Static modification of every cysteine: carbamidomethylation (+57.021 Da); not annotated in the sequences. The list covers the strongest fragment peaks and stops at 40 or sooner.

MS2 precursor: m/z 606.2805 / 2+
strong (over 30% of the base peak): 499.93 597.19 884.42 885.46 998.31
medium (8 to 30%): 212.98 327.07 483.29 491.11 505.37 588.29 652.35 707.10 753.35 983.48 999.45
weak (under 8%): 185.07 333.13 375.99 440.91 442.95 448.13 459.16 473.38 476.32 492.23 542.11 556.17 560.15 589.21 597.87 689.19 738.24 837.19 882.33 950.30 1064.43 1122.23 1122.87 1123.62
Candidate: IDTETFGDSAR
Conf.: firm, 99%
Formula: C50H78N14O21; Calculated monoisotopic mass: 1210.5466 Da; Error: -0.1 ppm; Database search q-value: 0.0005; Observed mass: 1210.546 Da; Order taken from the database: I1-D2, S9-R11
Annotation:
- 327.07: y6²⁺
- 333.13: y3
- 448.13: y4
- 459.16: b4
- 483.29: y9-H2O²⁺
- 505.37: y5
- 542.11: b5-H2O
- 560.15: b5
- 597.19: precursor-H2O²⁺
- 652.35: y6
- 689.19: b6-H2O
- 707.10: b6
- 753.35: y7
- 882.33: y8
- 983.48: y9

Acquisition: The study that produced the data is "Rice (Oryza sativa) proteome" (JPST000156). Source organism: Oryza sativa. Proteins were digested with trypsin. Instrument for these spectra: LTQ Orbitrap. Expect fragment mass errors of up to 0.5 m/z.